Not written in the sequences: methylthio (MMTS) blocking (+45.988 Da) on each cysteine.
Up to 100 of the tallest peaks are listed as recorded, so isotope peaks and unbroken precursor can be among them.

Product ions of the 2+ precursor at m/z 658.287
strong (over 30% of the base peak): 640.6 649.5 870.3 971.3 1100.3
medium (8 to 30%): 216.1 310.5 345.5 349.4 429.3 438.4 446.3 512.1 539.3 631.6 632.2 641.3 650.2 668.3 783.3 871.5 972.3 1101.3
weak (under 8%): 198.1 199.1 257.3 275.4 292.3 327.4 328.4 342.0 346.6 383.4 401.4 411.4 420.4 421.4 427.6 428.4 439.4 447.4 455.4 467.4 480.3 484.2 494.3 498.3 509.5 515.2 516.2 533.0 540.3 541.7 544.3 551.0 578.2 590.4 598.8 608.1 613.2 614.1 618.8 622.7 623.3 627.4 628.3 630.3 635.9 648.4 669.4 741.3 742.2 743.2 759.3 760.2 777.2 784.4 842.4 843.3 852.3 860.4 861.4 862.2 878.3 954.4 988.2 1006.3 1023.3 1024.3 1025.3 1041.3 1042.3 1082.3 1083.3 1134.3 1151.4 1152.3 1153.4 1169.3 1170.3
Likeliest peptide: TNETSDETYQK
Confidence: firm
Other contenders: none found
Chemical formula: C53H82N14O25
Monoisotopic mass: 1314.5576 Da
Intensity explained: 64%
Cleavages seen: 9 of 10
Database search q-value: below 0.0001
Protein match: 3-hydroxyacyl-CoA dehydrogenase (BEMITA_LOCUS1537, A0A9P0C818)
Protein's organism: Bemisia tabaci
Precursor neutral mass: 1314.559 Da
Residues whose order the peaks leave open: T1-N2
Identified fragments: 199.1 (b2-NH3); 216.1 (b2); 429.3 (b4-NH3); 438.4 (y3); 439.4 (y3 M+1); 446.3 (b4); 447.4 (b4 M+1); 515.2 (b5-H2O); 539.3 (y4); 540.3 (y4 M+1); 630.3 (b6-H2O); 648.4 (b6); 649.5 (precursor-H2O^2); 668.3 (y5); 669.4 (y5 M+1); 759.3 (b7-H2O); 760.2 (b7-NH3); 777.2 (b7); 783.3 (y6); 784.4 (y6 M+1); 861.4 (b8-NH3); 862.2 (b8-NH3 M+1); 870.3 (y7); 871.5 (y7 M+1); 878.3 (b8); 971.3 (y8); 972.3 (y8 M+1); 1024.3 (b9-NH3); 1025.3 (b9-NH3 M+1); 1041.3 (b9); 1042.3 (b9 M+1); 1100.3 (y9); 1101.3 (y9 M+1); 1152.3 (b10-NH3); 1153.4 (b10-NH3 M+1); 1169.3 (b10); 1170.3 (b10 M+1)

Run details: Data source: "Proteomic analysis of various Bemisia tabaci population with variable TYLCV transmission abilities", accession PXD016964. Derived from Bemisia tabaci. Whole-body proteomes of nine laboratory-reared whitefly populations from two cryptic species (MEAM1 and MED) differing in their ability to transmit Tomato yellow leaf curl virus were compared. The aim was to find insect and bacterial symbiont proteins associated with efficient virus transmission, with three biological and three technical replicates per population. Sample details: material: whole adult insects; medium: cotton seedlings. Cleavage enzyme: trypsin. The mass spectrometer used for acquisition was LTQ Orbitrap Velos. The fragment scans are low resolution (about ±0.5 m/z).